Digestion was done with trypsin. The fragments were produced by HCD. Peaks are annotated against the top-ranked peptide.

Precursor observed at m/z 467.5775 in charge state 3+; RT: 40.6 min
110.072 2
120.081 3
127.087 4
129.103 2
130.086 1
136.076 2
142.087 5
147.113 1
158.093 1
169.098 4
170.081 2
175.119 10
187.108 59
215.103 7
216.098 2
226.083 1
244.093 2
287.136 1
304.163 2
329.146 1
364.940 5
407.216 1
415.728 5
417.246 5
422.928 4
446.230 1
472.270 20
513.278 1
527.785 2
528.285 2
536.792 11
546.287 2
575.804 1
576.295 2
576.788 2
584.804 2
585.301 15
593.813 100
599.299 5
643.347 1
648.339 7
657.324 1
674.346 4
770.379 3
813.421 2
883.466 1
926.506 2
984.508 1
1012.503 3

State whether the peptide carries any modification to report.
No, none to report.

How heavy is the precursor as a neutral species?
Computed: 1399.711 Da. Method: (m/z − 1.00728) × 3.

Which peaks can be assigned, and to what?
y9^2 (593.813), a2 (187.108), y7^2 (472.270), y9-17^2 (585.301), y8^2 (536.792), y1 (175.119), b2 (215.103), y3 (417.246), y6^2 (415.728), y5 (674.346), internal NE (244.093), y8-18^2 iso1 (528.285), y4 (546.287), y8-18^2 (527.785), internal NE-28 (216.098), y6-17 (813.421), y7-17 (926.506), y9-18^2 (584.804), y2 (304.163), y6-17^2 (407.216), y1-17 (158.093), internal NELR (513.278), internal NE-18 (226.083), y5-17 (657.324), y10^2 (643.347), y2-17 (287.136), b3 (329.146)

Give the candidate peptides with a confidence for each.
DVNELRQELER
Probability correct: 99%

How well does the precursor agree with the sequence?
A theoretical m/z of 467.5758 puts the error at +3.6 ppm.